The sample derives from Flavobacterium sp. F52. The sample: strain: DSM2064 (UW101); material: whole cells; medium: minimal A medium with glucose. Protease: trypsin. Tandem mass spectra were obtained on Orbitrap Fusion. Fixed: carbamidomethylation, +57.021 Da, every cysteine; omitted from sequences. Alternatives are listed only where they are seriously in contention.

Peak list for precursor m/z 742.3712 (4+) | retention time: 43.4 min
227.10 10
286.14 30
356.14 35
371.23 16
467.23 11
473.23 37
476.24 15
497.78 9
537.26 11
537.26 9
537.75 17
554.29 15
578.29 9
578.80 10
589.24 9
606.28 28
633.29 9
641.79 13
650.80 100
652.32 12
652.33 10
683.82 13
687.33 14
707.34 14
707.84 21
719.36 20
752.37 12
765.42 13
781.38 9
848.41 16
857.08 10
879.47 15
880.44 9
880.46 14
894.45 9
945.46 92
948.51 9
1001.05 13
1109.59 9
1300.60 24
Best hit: GLDISNITHVINFELPEEPELYMHR (prob. 90%)
Modifications: none | Chemical formula: C133H204N34O41S | Precursor mass error: -2.9 ppm | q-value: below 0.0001 | Observed mass: 2965.456 Da | Order not shown by the fragments: G1-D3, I4-H9, V10-E14, P16-E17, Y22-R25
Fragment annotation:
227.10  internal PE
286.14  b3
356.14  internal PEE
473.23  y7^2
476.24  b9^2
537.75  y8^2
606.28  y4
641.79  y10-H2O^2
650.80  y10^2
707.34  y11^2
707.84  y11^2 M+1
719.36  y5
848.41  y6
894.45  y22^3
945.46  y7
1300.60  y10